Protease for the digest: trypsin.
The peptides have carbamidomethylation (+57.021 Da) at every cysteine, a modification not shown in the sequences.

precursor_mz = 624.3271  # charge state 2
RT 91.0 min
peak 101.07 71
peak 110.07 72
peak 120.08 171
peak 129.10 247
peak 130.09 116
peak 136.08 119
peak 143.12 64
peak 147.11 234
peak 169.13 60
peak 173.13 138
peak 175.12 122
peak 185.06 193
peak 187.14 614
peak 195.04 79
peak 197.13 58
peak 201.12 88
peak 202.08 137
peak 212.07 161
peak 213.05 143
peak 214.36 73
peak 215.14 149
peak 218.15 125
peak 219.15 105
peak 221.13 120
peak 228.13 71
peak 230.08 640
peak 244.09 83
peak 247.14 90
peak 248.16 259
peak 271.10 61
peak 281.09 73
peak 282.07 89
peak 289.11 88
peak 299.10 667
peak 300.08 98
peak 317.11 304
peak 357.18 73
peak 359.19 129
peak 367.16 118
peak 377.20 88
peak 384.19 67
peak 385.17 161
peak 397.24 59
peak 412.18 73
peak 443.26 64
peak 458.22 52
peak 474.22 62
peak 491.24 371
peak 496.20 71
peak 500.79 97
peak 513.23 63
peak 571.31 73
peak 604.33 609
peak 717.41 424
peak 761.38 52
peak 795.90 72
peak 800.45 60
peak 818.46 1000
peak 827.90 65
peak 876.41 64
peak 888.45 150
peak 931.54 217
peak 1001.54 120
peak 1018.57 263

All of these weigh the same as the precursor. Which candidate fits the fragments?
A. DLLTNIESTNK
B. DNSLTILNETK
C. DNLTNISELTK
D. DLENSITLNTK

B

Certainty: secure, 99%
Identified fragments:
129.10 → y1-H2O
130.09 → y1-NH3
147.11 → y1
173.13 → SL-CO internal
187.14 → LT-CO internal
197.13 → LT-H2O internal
201.12 → SL internal
202.08 → a2
212.07 → b2-H2O
213.05 → b2-NH3
215.14 → LT internal
228.13 → LN internal
230.08 → b2
244.09 → NE internal
248.16 → y2
289.11 → a3
299.10 → b3-H2O
300.08 → b3-NH3
317.11 → b3
357.18 → LNE internal
359.19 → y3-H2O
377.20 → y3
412.18 → b4-H2O
458.22 → LNET internal
474.22 → y4-NH3
491.24 → y4
500.79 → y9-H2O²⁺
513.23 → b5-H2O
604.33 → y5
717.41 → y6
800.45 → y7-H2O
818.46 → y7
931.54 → y8
1018.57 → y9